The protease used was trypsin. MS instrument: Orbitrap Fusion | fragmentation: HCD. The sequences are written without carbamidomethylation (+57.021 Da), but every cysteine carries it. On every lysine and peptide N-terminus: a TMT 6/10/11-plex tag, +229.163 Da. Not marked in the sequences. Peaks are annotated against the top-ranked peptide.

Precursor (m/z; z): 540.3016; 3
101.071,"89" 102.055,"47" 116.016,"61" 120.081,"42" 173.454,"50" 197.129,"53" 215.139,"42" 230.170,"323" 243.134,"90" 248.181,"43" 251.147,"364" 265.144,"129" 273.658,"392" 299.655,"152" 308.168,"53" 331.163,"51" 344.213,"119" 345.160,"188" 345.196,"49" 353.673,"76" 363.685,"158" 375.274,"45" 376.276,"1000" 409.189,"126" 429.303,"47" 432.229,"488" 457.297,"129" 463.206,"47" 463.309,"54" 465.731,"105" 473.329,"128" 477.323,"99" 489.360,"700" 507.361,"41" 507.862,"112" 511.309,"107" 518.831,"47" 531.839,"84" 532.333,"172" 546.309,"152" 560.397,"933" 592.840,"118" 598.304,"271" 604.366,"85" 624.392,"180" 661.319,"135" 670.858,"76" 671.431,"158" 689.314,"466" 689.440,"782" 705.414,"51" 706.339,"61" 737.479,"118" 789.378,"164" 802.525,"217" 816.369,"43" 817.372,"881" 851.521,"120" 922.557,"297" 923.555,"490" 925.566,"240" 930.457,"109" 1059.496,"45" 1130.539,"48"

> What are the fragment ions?
101.071 Q immonium | 102.055 E immonium | 215.139 int LE-CO | 230.170 whole tag | 243.134 int LE | 345.196 b1 | 376.276 y1 | 432.229 b2 | 489.360 y2 | 560.397 y3 | 661.319 a4 | 671.431 y4-H2O | 689.314 b4 | 689.440 y4 | 789.378 a5 | 802.525 y5 | 817.372 b5 | 930.457 b6 | 1059.496 b7 | 1130.539 b8

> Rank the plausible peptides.
- DSPCQLEALK | 0.99

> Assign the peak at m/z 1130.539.
The peak at m/z 1130.539 belongs to b8, i.e. the first 8 residues (DSPCQLEA), charge 1+.

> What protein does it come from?
Ribonuclease inhibitor (RNH1, P13489), residues 196 to 205.